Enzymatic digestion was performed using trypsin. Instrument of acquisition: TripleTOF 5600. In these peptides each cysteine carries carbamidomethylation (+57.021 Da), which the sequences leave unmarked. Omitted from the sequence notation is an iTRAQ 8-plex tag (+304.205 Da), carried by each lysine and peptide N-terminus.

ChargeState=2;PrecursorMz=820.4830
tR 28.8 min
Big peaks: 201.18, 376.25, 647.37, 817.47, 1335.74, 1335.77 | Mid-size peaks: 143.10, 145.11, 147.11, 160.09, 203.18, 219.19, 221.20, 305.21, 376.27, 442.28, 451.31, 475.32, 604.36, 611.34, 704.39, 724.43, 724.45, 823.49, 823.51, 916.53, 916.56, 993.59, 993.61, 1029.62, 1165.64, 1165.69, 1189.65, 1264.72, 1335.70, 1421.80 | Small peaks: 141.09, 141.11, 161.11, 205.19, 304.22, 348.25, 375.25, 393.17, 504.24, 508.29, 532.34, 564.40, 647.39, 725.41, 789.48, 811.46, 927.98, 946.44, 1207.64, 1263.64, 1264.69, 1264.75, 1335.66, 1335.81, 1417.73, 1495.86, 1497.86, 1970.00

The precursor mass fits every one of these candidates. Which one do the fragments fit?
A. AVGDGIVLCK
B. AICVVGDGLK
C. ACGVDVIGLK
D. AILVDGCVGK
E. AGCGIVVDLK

A
Tally of matched b and y ions: 16 for A, 5 for B, 5 for C, 4 for D and 6 for E.

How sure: very strong
Marked peaks: y1 at 451.31, y2 at 611.34, y3 at 724.43, y4 at 823.49, y6 at 993.61, y8 at 1165.64, y9 at 1264.72, b1 at 376.25, b2 at 475.32, b3 at 532.34, b4 at 647.37, b5 at 704.39, b6 at 817.47, b7 at 916.53, b8 at 1029.62, b9 at 1189.65, a1 at 348.25, intact tag at 305.21